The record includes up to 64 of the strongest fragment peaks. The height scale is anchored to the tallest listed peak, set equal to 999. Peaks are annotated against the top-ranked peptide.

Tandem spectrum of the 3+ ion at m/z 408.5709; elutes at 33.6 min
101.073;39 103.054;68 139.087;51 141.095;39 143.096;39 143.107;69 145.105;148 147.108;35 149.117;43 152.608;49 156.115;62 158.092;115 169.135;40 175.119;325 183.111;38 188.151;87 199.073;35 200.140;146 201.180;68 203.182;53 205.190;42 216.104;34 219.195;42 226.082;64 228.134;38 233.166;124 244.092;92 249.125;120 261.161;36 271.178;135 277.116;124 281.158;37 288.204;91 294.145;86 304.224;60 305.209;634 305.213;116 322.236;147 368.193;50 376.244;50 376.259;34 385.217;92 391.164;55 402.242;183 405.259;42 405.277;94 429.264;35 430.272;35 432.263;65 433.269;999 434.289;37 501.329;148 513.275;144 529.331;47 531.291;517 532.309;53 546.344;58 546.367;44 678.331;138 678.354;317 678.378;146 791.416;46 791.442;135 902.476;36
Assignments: 175.119 = y1; 288.204 = y2; 402.242 = y3; 531.291 = y4; 678.354 = y5; 791.442 = y6; 433.269 = b1; 158.092 = y1-NH3; 271.178 = y2-NH3; 385.217 = y3-NH3; 513.275 = y4-H2O; 529.331 = b2-NH3; 405.277 = a1; 200.140 = internal NL-CO; 226.082 = internal EN-H2O; 228.134 = internal NL; 233.166 = internal LF-CO; 244.092 = internal EN; 261.161 = internal LF; 391.164 = internal FEN; 305.213 = intact tag
ID: (itraq8)-QLFENLR - very strong, 99%
Modified residues: an iTRAQ 8-plex tag on the N-terminus | Monoisotopic mass: 1222.6977 Da | Matched intensity: 54% | Organism: Felis catus | Precursor neutral mass: 1222.691 Da | Order not fixed by the main ion series: none

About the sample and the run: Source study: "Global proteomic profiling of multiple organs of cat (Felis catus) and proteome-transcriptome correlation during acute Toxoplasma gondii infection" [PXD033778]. Biological source: Felis catus. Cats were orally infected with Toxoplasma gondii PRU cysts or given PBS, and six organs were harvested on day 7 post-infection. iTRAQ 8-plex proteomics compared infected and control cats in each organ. Conditions of this sample: time: 7 days post-infection. Digested with trypsin. MS instrument: TripleTOF 5600.